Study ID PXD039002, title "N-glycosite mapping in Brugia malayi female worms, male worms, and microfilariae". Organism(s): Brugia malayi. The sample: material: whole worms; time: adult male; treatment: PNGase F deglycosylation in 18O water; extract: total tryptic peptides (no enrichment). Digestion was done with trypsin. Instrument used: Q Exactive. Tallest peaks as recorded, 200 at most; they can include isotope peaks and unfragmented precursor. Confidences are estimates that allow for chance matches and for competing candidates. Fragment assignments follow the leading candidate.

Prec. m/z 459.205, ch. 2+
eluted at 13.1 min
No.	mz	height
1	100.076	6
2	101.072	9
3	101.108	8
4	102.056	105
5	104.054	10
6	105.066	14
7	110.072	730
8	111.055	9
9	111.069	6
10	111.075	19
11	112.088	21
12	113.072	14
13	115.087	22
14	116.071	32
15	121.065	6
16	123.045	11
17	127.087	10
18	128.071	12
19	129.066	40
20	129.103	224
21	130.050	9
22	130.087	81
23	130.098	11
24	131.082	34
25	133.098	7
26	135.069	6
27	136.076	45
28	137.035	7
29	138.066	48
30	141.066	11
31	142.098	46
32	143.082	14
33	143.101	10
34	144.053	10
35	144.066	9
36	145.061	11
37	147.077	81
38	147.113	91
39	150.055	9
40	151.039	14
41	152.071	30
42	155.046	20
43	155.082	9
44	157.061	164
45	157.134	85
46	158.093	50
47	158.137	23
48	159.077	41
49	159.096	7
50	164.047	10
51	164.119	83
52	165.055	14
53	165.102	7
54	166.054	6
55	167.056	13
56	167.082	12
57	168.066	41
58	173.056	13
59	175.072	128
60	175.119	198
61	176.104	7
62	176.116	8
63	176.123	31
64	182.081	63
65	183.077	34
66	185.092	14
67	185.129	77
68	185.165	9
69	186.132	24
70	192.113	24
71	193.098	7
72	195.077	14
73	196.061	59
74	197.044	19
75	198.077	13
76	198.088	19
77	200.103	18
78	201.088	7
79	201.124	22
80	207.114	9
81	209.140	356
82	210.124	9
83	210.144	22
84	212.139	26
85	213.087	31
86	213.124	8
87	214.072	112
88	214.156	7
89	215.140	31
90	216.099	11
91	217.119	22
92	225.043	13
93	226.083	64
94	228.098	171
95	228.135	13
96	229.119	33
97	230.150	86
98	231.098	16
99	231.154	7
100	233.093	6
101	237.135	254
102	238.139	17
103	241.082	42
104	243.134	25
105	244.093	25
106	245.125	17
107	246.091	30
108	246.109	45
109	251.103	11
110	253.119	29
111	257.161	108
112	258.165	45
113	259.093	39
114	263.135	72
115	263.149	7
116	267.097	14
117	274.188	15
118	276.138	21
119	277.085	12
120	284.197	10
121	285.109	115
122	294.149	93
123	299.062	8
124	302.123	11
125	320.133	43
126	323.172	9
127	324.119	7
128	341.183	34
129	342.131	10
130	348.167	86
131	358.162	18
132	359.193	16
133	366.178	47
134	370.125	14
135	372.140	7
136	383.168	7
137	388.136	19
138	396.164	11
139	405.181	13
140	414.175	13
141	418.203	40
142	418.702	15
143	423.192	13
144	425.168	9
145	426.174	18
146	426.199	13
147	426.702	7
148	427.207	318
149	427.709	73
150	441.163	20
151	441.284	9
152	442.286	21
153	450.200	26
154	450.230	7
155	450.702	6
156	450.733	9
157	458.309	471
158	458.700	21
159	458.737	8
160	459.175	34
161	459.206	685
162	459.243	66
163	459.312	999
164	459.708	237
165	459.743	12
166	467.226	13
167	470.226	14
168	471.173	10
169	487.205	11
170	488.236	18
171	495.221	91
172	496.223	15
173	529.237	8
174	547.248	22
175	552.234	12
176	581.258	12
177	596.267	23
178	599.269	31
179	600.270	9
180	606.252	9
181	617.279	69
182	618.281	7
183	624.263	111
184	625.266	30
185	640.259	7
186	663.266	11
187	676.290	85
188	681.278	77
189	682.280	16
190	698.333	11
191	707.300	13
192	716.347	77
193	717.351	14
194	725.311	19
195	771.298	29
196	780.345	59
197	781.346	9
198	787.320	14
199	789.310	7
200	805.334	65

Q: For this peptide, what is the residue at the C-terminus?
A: Lysine, K.

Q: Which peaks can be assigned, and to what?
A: 147.11 -> y1 +K; 294.15 -> y2 +M(ox); 423.19 -> y3 +E; 552.23 -> y4 +E; 681.28 -> y5 +E; 780.35 -> y6 +V; 237.14 -> b2 +HV; 366.18 -> b3 +E; 495.22 -> b4 +E; 624.26 -> b5 +E; 771.30 -> b6 +M(ox); 129.10 -> y1-H2O; 130.09 -> y1-NH3; 230.15 -> y2-CH4SO; 276.14 -> y2-H2O; 359.19 -> y3-CH4SO; 405.18 -> y3-H2O; 488.24 -> y4-CH4SO; 617.28 -> y5-CH4SO; 663.27 -> y5-H2O; 716.35 -> y6-CH4SO; 348.17 -> b3-H2O; 606.25 -> b5-H2O; 707.30 -> b6-CH4SO; 209.14 -> a2; 467.23 -> a4; 596.27 -> a5; 427.21 -> prec-CH4SO 2+; 450.20 -> prec-H2O 2+; 459.21 -> prec 2+; 358.16 -> int(VEE); 370.13 -> int(EEE-H2O); 388.14 -> int(EEE); 487.21 -> int(VEEE); 101.11 -> immonium K; 102.06 -> immonium E; 104.05 -> immonium M; 110.07 -> immonium H; 111.08 -> immonium H iso1; 210.14 -> a2 iso1; 231.15 -> y2-CH4SO iso1; 238.14 -> b2 iso1; 427.71 -> prec-CH4SO 2+ iso1; 450.70 -> prec-H2O 2+ iso1; 459.71 -> prec 2+ iso1; 496.22 -> b4 iso1; 618.28 -> y5-CH4SO iso1; 625.27 -> b5 iso1; 682.28 -> y5 iso1; 717.35 -> y6-CH4SO iso1; 781.35 -> y6 iso1

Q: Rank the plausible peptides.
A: HVEEEM(ox)K - 99%

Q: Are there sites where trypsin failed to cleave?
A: No.

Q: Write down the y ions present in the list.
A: y1, y2, y3, y4, y5 and y6.

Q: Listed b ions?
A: b2, b3, b4, b5 and b6.

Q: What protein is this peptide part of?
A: p27 (Q17173), residues 35 to 41; number of other genes with the same peptide: 1.